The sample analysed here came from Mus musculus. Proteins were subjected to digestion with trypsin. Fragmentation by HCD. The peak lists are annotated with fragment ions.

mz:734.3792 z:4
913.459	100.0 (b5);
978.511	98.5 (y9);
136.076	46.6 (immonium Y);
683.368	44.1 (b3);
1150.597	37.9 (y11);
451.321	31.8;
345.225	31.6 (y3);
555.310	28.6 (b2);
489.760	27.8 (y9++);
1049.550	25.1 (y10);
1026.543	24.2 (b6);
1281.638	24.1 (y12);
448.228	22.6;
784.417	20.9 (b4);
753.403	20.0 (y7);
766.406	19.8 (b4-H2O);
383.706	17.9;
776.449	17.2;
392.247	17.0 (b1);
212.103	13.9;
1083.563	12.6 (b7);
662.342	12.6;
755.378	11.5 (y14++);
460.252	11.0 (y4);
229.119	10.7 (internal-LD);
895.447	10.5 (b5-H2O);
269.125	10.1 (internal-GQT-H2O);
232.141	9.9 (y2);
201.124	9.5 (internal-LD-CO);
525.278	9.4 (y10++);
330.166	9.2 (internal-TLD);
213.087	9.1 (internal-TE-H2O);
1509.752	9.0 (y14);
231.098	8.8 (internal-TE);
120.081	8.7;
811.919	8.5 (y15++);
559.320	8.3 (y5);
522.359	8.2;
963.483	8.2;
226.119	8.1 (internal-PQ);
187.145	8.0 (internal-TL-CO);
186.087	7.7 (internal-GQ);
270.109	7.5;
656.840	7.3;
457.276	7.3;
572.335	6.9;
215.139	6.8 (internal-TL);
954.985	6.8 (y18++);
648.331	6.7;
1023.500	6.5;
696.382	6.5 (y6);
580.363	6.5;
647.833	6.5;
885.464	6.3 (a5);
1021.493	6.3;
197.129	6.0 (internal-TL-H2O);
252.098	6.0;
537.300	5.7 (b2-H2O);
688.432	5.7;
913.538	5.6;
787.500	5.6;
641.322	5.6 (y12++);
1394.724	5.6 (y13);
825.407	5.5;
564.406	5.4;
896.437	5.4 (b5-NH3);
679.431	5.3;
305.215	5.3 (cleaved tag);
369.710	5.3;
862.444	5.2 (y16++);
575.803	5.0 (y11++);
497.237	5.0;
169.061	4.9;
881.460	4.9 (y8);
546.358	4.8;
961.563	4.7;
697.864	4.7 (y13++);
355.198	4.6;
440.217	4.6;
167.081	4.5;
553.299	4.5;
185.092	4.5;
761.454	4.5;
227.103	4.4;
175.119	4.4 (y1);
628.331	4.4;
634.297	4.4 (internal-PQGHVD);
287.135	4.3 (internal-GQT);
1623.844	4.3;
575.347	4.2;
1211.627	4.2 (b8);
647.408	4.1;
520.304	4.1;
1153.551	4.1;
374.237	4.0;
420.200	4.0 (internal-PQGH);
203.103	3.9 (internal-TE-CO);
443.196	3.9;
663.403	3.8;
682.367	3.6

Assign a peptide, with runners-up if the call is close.
(+304.21)-SYQTEIGQTLDLMTAPQGHVDLGR
Confidence in the match: 0.99

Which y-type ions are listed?
y1, y2, y3, y4, y5, y6, y7, y8, y9, y10, y11, y12, y13, y14, y15, y16 and y18.

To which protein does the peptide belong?
Farnesyl pyrophosphate synthase (Fdps, Q920E5), residues 164 to 187.

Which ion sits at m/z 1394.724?
It is y13 at m/z 1394.724: the last 13 residues (LMTAPQGHVDLGR), charge 1+.